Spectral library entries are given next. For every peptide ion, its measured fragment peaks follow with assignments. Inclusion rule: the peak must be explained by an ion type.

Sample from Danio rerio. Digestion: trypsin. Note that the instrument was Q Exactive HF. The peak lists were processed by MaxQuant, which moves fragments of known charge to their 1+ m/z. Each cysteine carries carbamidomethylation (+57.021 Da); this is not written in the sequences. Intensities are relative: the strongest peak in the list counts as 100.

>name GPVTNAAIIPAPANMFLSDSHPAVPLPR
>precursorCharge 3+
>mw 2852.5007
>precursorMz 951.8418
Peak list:
MZ = 254.148, relInt = 3.2, id = b3
MZ = 257.125, relInt = 2.6, id = int(NAA)
MZ = 283.140, relInt = 4.4, id = int(PAN)
MZ = 337.187, relInt = 4.0, id = b4-H2O
MZ = 358.172, relInt = 6.4, id = int(TNAA)
MZ = 451.230, relInt = 2.6, id = b5-H2O
MZ = 452.217, relInt = 3.2, id = b5-NH3
MZ = 482.310, relInt = 22.3, id = y4
MZ = 523.254, relInt = 7.1, id = b6-NH3
MZ = 540.276, relInt = 3.5, id = b6
MZ = 594.292, relInt = 12.4, id = b7-NH3
MZ = 611.318, relInt = 3.4, id = b7
MZ = 707.370, relInt = 10.4, id = b8-NH3
MZ = 724.395, relInt = 5.5, id = b8
MZ = 749.464, relInt = 27.8, id = y7
MZ = 831.926, relInt = 5.8, id = y15-H2O++
MZ = 837.480, relInt = 2.8, id = b9
MZ = 973.555, relInt = 4.4, id = y9
MZ = 1000.508, relInt = 4.7, id = y19-NH3++
MZ = 1065.551, relInt = 20.5, id = y20++
MZ = 1088.570, relInt = 2.8, id = y10
MZ = 1128.552, relInt = 21.4, id = b23-NH3++
MZ = 1157.599, relInt = 3.1, id = y11-H2O
MZ = 1175.606, relInt = 8.1, id = y11
MZ = 1288.691, relInt = 10.8, id = y12
MZ = 1435.756, relInt = 9.9, id = y13
MZ = 1848.943, relInt = 44.6, id = y17
MZ = 1919.968, relInt = 5.3, id = y18
MZ = 2017.030, relInt = 100.0, id = y19
Confidence: confident, 99%

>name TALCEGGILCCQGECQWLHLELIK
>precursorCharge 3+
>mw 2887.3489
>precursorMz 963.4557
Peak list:
MZ = 260.198, relInt = 11.2, id = y2
MZ = 268.168, relInt = 10.1, id = b3-H2O
MZ = 286.177, relInt = 22.9, id = b3
MZ = 373.282, relInt = 11.2, id = y3
MZ = 502.320, relInt = 9.9, id = y4
MZ = 615.406, relInt = 19.7, id = y5
MZ = 734.459, relInt = 12.6, id = y6-H2O
MZ = 752.466, relInt = 33.0, id = y6
MZ = 865.547, relInt = 17.3, id = y7
MZ = 1044.010, relInt = 54.5, id = y16++
MZ = 1051.639, relInt = 16.3, id = y8
MZ = 1129.045, relInt = 16.7, id = y18++
MZ = 1213.556, relInt = 20.5, id = y20-NH3++
MZ = 1302.085, relInt = 13.7, id = y21++
MZ = 1339.695, relInt = 24.2, id = y10
MZ = 1525.779, relInt = 25.3, id = y12
MZ = 1973.885, relInt = 37.3, id = y15
MZ = 2314.130, relInt = 100.0, id = y19
Confidence: confident, 99%